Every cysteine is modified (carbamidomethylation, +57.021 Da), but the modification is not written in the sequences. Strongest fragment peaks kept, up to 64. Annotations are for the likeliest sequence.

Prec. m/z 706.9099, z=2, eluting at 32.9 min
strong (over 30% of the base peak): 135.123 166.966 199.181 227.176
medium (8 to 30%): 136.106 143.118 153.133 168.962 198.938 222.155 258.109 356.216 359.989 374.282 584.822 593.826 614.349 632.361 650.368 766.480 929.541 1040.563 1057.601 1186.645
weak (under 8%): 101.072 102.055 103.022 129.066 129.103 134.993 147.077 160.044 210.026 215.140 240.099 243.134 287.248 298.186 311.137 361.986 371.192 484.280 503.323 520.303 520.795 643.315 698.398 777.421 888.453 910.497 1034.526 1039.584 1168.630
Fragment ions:
y1 153.133
y2 287.248
y3 374.282
y4 503.323
y5 632.361
y6 766.480
y7 929.541
y8 1057.601
y9 1186.645
y9²⁺ 593.826
y10²⁺ 650.368
b2 227.176
b3 356.216
b4 484.280
b7 910.497
y1-H2O 135.123
y1-NH3 136.106
y5-H2O 614.349
y8-H2O 1039.584
y8-H2O²⁺ 520.303
y8-NH3²⁺ 520.795
y9-H2O 1168.630
y9-H2O²⁺ 584.822
a2 199.181
precursor-NH3²⁺ 698.398
LE-CO internal 215.140
SK(+6.02) internal 222.155
EQ-H2O internal 240.099
LE internal 243.134
EQ internal 258.109
YK(+6.02) internal 298.186
LEQ internal 371.192
Q immonium 101.072
E immonium 102.055
Hits:
1. LLEQYK(+6.02)EESK(+6.02)K(+6.02) | 99%
Mods: a heavy SILAC label on K6, a heavy SILAC label on K10 and a heavy SILAC label on K11; Formula: C44[13C]18H103N15O21; Monoisotopic mass: 1411.8057 Da; Mass error: -0.3 ppm; Explained intensity: 68%; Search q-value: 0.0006; Protein's organism: Mus musculus; Order not fixed by the main ion series: none

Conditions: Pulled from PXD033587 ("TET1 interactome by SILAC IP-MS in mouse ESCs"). Source species: Mus musculus. Sample conditions: material: embryonic stem cells; silac mix: Tet1 FLAG IP (light) vs empty vector IP (heavy). The proteins had been digested by trypsin. Fragment spectra were generated by HCD and measured on LTQ Orbitrap Velos.